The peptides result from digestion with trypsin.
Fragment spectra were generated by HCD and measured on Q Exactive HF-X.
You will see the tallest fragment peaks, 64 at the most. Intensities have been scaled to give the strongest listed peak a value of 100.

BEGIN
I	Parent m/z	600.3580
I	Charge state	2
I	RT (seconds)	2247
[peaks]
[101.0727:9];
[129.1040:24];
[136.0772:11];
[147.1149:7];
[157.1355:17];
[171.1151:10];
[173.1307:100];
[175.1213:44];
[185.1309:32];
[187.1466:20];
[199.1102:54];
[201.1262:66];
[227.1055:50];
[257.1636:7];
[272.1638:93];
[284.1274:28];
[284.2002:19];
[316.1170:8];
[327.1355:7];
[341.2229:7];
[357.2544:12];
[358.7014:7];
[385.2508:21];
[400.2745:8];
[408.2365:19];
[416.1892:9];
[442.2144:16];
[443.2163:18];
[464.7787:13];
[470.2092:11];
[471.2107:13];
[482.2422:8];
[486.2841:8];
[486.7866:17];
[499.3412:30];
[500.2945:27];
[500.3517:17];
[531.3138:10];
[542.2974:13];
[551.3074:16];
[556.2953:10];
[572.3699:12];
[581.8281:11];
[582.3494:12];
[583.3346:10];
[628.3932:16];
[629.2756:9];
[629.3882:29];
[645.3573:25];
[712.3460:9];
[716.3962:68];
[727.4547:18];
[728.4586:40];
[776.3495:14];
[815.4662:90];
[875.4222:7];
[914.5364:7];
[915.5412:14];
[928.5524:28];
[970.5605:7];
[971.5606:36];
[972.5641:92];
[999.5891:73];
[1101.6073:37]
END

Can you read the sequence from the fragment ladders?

A precursor at m/z 600.3580 with charge 2+ means a neutral mass of 1198.701 Da.

The y-ion series, read from the C-terminus, with a start of 19.018 (water plus a proton):
y1 175.1213: +156.1035 = R
y3 400.2745: +225.1532 = a gap that fits K + P (order open)
y4 531.3138: +131.0393 = M
y5 645.3573: +114.0435 = N
y6 716.3962: +71.0389 = A
y7 815.4662: +99.0700 = V
y8 928.5524: +113.0862 = L/I
y9 999.5891: +71.0367 = A
Mass difference, last y ion to MH+: 200.12 = a gap that fits L/I + S, or T + V (order open)

Stepping through the b ions from the N-terminus, beginning from a proton (1.007):
b2 201.1262: +200.1189 = a gap that fits L/I + S, or T + V (order open)
b3 272.1638: +71.0376 = A
b4 385.2508: +113.0870 = L/I

What the steps support is <200.1189>ALVANM<225.1532>R; they leave the rest open. Mass does not tell L from I, so L stands for either.

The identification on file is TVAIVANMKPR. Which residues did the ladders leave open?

TV weighs 200.116, for the gap of 200.1189.
KP weighs 225.148, for the gap of 225.1532.
Its calculated mass is 1198.686 Da, and the precursor gives 1198.701.

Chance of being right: 0.99
Assigned peaks:
- internal AI-CO, 157.14
- internal VA, 171.12
- a2+, 173.13
- y1+, 175.12
- internal AI, 185.13
- b2+, 201.13
- b3+, 272.16
- internal VAI, 284.20
- a4+, 357.25
- y6++, 358.70
- b4+, 385.25
- y3+, 400.27
- y7++, 408.24
- y8++, 464.78
- y9++, 500.29
- y4+, 531.31
- y5+, 645.36
- y6+, 716.40
- y7+, 815.47
- y8+, 928.55
- y9+, 999.59